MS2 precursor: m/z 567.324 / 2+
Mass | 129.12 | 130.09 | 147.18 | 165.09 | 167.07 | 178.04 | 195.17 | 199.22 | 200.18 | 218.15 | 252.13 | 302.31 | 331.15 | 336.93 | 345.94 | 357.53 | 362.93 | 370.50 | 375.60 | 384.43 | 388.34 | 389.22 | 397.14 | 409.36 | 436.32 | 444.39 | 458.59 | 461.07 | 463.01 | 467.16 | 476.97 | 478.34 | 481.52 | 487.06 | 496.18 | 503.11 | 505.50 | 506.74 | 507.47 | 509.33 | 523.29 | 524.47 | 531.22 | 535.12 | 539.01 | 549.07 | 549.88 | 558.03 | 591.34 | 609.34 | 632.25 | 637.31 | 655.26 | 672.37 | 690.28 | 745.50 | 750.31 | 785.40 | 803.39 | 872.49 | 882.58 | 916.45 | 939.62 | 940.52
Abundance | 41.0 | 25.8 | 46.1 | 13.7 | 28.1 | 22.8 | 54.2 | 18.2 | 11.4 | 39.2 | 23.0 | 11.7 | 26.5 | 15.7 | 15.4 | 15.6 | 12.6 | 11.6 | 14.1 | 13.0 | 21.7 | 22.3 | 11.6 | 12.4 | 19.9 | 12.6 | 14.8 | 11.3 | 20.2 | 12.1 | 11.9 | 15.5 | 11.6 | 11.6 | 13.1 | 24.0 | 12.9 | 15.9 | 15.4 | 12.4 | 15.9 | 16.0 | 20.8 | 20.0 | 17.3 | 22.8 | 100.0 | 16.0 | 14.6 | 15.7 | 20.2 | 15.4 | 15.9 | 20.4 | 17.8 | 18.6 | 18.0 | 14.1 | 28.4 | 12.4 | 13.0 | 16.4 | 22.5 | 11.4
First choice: GHGHLTSILAK
Probability correct: 99%
Could also be: none found
Formula: C50H84N16O14
Calculated mass: 1132.6353 Da
Explained intensity: 39%
From protein: Ubinuclein-1 (UBN1, Q9NPG3)
Taxon: Homo sapiens
Fragment assignments:
- y_1-H2O+, 129.12
- y_1+, 147.18
- a_2+, 167.07
- b_2+, 195.17
- y_2+, 218.15
- b_3+, 252.13
- y_3+, 331.15
- b_4+, 389.22
- y_4+, 444.39
- y_5+, 531.22
- y_10++, 539.01
- b_7-H2O+, 672.37
- b_7+, 690.28
- y_7+, 745.50
- b_8-H2O+, 785.40
- b_8+, 803.39
- y_8+, 882.58
- b_9+, 916.45
- y_9+, 939.62
- y_9+ iso1, 940.52

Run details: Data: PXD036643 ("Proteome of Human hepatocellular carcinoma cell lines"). organism=Homo sapiens. Sample conditions: run type: fraction series; strain: HCCLM3; material: cultured cells; health: hepatocellular carcinoma; medium: DMEM with 10% fetal bovine serum; extract: whole-cell lysate tryptic peptides, high-pH reversed-phase fractionated; fraction: 6. Proteolysis: trypsin. Instrument and fragmentation method: Q Exactive HF, HCD. Fragment tolerance: 0.5 m/z.